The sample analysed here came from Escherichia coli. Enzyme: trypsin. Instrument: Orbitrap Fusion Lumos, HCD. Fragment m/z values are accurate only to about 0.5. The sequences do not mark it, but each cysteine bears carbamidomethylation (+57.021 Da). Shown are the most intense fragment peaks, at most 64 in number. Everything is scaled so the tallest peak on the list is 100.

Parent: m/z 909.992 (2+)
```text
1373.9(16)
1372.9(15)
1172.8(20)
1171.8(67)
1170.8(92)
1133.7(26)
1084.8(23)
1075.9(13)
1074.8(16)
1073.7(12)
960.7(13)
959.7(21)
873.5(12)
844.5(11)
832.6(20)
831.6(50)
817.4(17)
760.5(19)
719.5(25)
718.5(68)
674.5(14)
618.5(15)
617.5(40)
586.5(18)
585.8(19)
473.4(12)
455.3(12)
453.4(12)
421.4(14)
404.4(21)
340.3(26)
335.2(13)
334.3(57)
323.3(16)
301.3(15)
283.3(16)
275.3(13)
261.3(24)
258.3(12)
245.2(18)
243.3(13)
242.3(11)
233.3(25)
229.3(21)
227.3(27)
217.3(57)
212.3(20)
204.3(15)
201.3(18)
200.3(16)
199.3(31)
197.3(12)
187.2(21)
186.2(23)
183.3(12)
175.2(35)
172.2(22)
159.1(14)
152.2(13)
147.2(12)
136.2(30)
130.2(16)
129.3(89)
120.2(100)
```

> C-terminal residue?
R, that is, arginine.

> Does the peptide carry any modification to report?
No, nothing to report.

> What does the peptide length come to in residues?
16 residues long.

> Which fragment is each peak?
175.2 (y1) | 421.4 (y3) | 617.5 (y5) | 718.5 (y6) | 831.6 (y7) | 959.7 (y8) | 1073.7 (y9) | 1170.8 (y10) | 1372.9 (y12) | 817.4 (y14^2) | 334.3 (b3) | 404.4 (y3-NH3) | 159.1 (a2) | 120.2 (imm F) | 618.5 (y5 13C) | 719.5 (y6 13C) | 832.6 (y7 13C) | 960.7 (y8 13C) | 1171.8 (y10 13C) | 1373.9 (y12 13C)

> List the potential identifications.
ADFLSDPNKITPVFVR
Confidence: very strong

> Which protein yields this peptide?
Catalase HPII (katE, P21179), residues 150 to 165.

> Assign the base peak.
At m/z 120.2 the ion is imm F, which denotes the immonium ion of phenylalanine.